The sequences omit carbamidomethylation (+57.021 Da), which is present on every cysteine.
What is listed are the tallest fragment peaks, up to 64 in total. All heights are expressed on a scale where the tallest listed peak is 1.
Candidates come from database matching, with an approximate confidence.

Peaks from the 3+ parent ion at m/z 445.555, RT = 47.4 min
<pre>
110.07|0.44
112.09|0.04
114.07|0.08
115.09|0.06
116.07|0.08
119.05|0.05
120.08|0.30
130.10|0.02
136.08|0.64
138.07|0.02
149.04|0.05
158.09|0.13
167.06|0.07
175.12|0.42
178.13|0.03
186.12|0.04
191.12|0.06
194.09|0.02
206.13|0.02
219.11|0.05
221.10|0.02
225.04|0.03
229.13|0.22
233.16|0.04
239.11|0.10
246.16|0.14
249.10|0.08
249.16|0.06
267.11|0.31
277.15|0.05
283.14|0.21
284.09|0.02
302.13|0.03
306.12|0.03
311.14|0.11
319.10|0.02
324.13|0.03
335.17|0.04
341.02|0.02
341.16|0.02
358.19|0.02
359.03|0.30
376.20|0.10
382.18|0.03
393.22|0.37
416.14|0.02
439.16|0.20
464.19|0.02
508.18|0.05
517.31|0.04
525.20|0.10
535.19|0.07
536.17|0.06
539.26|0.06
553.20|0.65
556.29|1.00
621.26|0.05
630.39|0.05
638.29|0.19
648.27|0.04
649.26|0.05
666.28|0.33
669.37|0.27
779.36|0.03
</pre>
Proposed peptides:
* HEGDNLLYFAR (0.99)
Modified residues: none
Calculated monoisotopic mass: 1333.6415 Da
Explained intensity: 84%
Cleavages seen: 9 of 10
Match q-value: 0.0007
Labelled peaks: 110.07 imm H, 112.09 imm R-NH3, 120.08 imm F, 136.08 imm Y, 158.09 y1-NH3+, 175.12 y1+, 191.12 internal FA-CO, 219.11 internal FA, 229.13 y2-NH3+, 239.11 a2+, 246.16 y2+, 249.10 b2-H2O+, 249.16 internal LY-CO, 267.11 b2+, 277.15 internal LY, 283.14 internal YF-CO, 306.12 b3-H2O+, 311.14 internal YF, 324.13 b3+, 376.20 y3-NH3+, 382.18 internal YFA, 393.22 y3+, 416.14 internal EGDN, 439.16 b4+, 525.20 a5+, 535.19 b5-H2O+, 536.17 b5-NH3+, 539.26 y4-NH3+, 553.20 b5+, 556.29 y4+, 638.29 a6+, 648.27 b6-H2O+, 649.26 b6-NH3+, 666.28 b6+, 669.37 y5+, 779.36 b7+

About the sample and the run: The biological material was derived from Synechococcus elongatus PCC 7942 = FACHB-805. Recorded for this sample: strain: PCC 7942; material: isolated thylakoid membranes; genotype: wild type; medium: BG11; treatment: growth light (40 µmol photons m-2 s-1); time: 14 days. Protease used: trypsin. Instrument: Q Exactive.